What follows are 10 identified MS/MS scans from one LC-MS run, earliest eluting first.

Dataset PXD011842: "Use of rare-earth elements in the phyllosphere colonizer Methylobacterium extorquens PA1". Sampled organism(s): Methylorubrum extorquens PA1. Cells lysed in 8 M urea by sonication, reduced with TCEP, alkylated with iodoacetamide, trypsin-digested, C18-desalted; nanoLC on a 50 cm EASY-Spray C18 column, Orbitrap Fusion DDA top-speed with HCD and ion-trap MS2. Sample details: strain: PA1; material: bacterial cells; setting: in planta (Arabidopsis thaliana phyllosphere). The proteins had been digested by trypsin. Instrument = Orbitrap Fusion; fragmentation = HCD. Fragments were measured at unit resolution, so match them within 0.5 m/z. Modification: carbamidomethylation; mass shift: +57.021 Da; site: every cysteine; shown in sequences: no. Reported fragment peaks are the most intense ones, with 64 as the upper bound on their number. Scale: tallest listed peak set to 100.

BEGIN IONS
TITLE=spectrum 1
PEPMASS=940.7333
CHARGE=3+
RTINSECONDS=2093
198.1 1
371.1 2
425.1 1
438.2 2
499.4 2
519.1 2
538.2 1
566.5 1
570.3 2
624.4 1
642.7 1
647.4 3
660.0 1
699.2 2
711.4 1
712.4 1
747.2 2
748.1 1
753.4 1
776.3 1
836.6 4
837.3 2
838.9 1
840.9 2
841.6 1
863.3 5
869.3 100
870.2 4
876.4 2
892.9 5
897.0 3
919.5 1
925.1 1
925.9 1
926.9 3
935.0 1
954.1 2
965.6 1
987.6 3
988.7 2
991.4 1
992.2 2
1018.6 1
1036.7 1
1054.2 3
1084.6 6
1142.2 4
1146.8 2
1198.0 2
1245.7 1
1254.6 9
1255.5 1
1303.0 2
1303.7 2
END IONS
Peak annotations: 499.4 (y4), 570.3 (y5), 836.6 (y7), 647.4 (y12²⁺), 926.9 (y17²⁺), 1084.6 (y20²⁺), 1142.2 (y21²⁺), 1254.6 (y23²⁺), 869.3 (y24³⁺)
Putative peptide: GSAPPQDGEEGDEEEGAEAEHEAPQVR, firm

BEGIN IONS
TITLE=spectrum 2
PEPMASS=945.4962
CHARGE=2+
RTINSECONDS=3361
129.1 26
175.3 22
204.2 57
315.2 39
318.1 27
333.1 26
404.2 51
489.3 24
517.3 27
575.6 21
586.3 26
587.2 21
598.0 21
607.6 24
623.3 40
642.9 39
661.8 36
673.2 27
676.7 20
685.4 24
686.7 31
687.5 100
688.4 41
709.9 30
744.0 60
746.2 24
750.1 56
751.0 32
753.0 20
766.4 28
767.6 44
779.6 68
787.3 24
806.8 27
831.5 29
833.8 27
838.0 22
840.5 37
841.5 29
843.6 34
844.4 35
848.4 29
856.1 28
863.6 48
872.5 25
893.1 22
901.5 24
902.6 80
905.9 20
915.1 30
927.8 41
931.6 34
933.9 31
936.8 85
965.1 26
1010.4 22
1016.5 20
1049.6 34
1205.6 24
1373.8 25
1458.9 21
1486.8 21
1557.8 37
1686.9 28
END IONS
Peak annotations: 204.2 (y2), 333.1 (y3), 404.2 (y4), 517.3 (y5), 746.2 (y8), 1049.6 (y10), 787.3 (y15²⁺), 318.1 (b3), 1373.8 (b13), 1486.8 (b14), 744.0 (b14²⁺), 1557.8 (b15), 779.6 (b15²⁺), 1686.9 (b16), 872.5 (b17²⁺), 129.1 (y1-H2O), 1458.9 (a14), 936.8 (precursor-H2O²⁺)
Putative peptide: IGFLSHADRFSAAIAEGK, firm

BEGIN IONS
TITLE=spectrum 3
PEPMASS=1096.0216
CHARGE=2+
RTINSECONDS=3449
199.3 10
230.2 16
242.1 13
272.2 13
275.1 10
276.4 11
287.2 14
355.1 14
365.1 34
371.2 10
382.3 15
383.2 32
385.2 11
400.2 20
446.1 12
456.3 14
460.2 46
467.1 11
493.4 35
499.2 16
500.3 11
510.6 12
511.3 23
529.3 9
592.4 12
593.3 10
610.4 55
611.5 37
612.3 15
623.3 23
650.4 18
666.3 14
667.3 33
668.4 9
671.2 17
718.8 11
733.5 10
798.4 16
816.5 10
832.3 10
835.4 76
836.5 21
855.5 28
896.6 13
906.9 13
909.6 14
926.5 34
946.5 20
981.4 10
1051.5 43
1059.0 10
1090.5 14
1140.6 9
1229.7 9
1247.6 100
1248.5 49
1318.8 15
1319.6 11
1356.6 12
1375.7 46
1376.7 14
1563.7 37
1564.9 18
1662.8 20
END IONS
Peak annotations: 275.1 (y2), 460.2 (y4), 623.3 (y5), 835.4 (y7), 1051.5 (y9), 1247.6 (y11), 1318.8 (y12), 1375.7 (y13), 1563.7 (y15), 1662.8 (y16), 529.3 (b5), 816.5 (b8), 1140.6 (b12), 1356.6 (b14), 385.2 (y3-H2O), 1229.7 (y11-H2O), 383.2 (b4-H2O), 511.3 (b5-H2O), 610.4 (b6-H2O), 667.3 (b7-H2O), 798.4 (b8-H2O), 855.5 (b9-H2O), 926.5 (b10-H2O), 272.2 (a3), 946.5 (y18²⁺ or y8-H2O), 836.5 (y7 M+1), 1248.5 (y11 M+1), 1319.6 (y12 M+1), 1376.7 (y13 M+1), 1564.9 (y15 M+1)
Putative peptide: ELGTQVGMGAPVSEPDYGQQK, firm

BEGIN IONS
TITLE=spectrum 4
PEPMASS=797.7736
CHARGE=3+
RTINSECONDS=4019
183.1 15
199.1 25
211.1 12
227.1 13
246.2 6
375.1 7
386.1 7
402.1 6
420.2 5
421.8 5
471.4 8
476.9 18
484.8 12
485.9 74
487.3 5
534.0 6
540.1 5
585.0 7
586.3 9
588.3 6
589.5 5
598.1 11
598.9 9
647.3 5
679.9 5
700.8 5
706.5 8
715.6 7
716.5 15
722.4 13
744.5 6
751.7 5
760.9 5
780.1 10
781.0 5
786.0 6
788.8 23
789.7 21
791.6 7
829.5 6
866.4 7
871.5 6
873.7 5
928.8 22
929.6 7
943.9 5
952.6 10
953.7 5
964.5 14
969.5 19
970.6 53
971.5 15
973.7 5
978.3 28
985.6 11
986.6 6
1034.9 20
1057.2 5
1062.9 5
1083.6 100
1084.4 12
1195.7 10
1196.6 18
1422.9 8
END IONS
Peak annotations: 246.2 (y2), 487.3 (y5), 586.3 (y6), 715.6 (y7), 1196.6 (y12), 928.8 (y18²⁺), 978.3 (y19²⁺), 1034.9 (y20²⁺), 722.4 (y21³⁺), 227.1 (b2), 1195.7 (b11), 788.8 (b15²⁺), 199.1 (a2), 485.9 (b8²⁺ or y10²⁺), 952.6 (b8-H2O or y10-H2O), 969.5 (y19-NH3²⁺ or y19-H2O²⁺), 970.6 (y10 or b8)
Putative peptide: ILPIVYRDGPAPEPGTEVIAGAR, firm

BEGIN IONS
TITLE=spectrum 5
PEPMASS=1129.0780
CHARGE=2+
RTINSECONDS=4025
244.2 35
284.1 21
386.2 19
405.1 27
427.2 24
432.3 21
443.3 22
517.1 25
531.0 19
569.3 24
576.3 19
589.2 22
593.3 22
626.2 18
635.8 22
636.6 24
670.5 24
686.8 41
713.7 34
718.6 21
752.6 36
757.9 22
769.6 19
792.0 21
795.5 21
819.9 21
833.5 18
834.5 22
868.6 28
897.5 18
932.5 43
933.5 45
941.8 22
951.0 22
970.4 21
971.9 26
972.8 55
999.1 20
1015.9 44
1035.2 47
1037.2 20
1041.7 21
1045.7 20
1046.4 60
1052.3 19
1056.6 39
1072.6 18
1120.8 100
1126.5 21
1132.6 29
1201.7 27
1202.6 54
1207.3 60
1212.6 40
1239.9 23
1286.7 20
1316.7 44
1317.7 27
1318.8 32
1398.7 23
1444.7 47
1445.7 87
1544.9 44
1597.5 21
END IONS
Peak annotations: 569.3 (y5), 932.5 (y8), 1045.7 (y9), 1201.7 (y11), 1316.7 (y12), 1444.7 (y13), 1056.6 (b10), 1212.6 (b12), 244.2 (y2-H2O), 819.9 (y15-H2O²⁺), 795.5 (b8-H2O), 1317.7 (y12 M+1)
Putative peptide: GQESQALVKDGVLYVTGSYSR, firm

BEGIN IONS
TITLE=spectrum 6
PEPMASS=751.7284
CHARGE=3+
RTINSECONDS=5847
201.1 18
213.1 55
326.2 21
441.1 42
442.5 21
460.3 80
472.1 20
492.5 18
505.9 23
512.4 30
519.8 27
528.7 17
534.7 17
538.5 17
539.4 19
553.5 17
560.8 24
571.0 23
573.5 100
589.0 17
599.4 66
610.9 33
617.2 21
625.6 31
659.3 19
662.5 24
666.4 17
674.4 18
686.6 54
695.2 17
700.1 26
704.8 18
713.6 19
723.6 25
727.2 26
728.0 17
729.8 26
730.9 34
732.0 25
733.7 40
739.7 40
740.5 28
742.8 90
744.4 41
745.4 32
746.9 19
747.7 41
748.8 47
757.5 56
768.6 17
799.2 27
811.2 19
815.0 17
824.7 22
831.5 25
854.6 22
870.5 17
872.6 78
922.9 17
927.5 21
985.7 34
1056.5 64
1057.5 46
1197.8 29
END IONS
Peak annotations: 460.3 (y4), 573.5 (y5), 686.6 (y6), 872.6 (y8), 985.7 (y9), 1197.8 (y11), 599.4 (y11²⁺), 757.5 (b6), 870.5 (b7), 927.5 (b8), 1056.5 (b9), 442.5 (y4-H2O), 854.6 (y8-H2O), 748.8 (b13²⁺ or y14²⁺), 1057.5 (b9 M+1)
Putative peptide: QLDRDEIGEPDLDALLATLR, firm

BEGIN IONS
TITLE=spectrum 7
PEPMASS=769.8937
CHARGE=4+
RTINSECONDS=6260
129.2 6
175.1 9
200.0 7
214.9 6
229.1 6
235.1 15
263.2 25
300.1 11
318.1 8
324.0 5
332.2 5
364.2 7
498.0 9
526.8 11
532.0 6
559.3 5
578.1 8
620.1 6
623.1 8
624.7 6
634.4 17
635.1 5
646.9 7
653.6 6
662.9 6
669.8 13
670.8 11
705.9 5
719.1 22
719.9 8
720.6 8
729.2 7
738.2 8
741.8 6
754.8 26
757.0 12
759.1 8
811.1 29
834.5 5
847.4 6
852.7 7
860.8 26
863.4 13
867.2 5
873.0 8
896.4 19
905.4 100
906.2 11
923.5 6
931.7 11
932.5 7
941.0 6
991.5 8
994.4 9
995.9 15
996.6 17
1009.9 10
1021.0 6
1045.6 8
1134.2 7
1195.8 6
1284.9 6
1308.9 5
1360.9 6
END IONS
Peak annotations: 719.1 (y12²⁺), 754.8 (y13²⁺), 811.1 (y14²⁺), 860.8 (y15²⁺), 896.4 (y16²⁺), 931.7 (y17²⁺), 995.9 (y18²⁺), 1045.6 (y19²⁺), 1195.8 (y22²⁺), 1308.9 (y24²⁺), 873.0 (y24³⁺), 905.4 (y25³⁺), 263.2 (b2), 364.2 (b3), 1021.0 (b20²⁺), 1284.9 (b24²⁺), 235.1 (a2)
Putative peptide: DFTPPENADVEAAVLAVAETELREAYKK, firm

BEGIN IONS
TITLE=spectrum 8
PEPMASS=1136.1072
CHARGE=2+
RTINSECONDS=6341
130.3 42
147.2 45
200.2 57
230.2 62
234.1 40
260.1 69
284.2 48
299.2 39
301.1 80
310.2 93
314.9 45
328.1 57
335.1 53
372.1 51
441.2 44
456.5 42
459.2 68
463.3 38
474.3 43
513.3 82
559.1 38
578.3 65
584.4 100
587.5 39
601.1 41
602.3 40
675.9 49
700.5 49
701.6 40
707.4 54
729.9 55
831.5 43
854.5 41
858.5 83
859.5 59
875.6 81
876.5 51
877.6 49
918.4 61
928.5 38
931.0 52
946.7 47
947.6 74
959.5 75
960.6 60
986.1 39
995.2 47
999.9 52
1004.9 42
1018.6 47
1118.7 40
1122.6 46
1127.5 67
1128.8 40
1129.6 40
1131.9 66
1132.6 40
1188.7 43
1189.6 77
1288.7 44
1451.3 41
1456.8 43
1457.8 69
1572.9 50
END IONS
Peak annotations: 959.5 (y9), 1288.7 (y12), 1456.8 (y14), 328.1 (b3), 459.2 (b4), 700.5 (b6), 310.2 (b3-H2O)
Putative peptide: LTIMQIDPAELSPGEFAAIVR, good

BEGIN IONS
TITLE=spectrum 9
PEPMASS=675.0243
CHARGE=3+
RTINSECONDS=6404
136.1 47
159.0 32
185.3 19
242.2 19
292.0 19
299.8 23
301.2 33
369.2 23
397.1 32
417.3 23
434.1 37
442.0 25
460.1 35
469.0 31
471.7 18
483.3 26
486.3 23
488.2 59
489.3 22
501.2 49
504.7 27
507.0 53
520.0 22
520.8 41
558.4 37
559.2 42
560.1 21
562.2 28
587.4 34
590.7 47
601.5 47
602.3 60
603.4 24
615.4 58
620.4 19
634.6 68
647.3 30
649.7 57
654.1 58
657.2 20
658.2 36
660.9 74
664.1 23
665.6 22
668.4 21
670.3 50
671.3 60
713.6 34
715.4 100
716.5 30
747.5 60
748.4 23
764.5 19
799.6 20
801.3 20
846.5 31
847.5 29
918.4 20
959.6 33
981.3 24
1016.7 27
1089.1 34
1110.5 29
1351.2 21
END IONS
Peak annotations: 301.2 (y3), 501.2 (y5), 602.3 (y6), 715.4 (y7), 846.5 (y8), 959.6 (y9), 1016.7 (y10), 159.0 (b2), 504.7 (b10²⁺), 483.3 (y5-H2O), 918.4 (b9-H2O), 136.1 (Y immonium), 603.4 (y6 M+1), 716.5 (y7 M+1)
Putative peptide: GTPFSGILYAGLMLTAEGPK, good

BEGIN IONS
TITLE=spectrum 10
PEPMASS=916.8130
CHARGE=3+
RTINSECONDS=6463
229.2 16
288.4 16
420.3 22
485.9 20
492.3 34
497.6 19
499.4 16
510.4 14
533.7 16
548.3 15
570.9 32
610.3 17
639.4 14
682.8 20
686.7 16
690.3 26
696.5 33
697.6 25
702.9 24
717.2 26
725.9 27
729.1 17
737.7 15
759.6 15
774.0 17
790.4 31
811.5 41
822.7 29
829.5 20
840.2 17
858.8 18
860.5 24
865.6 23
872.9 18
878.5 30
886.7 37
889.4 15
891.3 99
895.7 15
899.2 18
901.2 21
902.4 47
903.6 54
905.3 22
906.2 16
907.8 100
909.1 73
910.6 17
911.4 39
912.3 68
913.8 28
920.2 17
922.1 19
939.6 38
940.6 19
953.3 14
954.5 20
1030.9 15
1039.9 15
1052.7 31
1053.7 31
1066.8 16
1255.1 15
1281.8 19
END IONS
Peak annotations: 288.4 (y2), 492.3 (y4), 639.4 (y5), 696.5 (y6), 811.5 (y7), 939.6 (y8), 1052.7 (y9), 570.9 (b11²⁺), 840.2 (b17-H2O²⁺), 829.5 (a8), 940.6 (y8 M+1)
Putative peptide: QLAANETEIIGAGTVEVLQDGFGFLR, good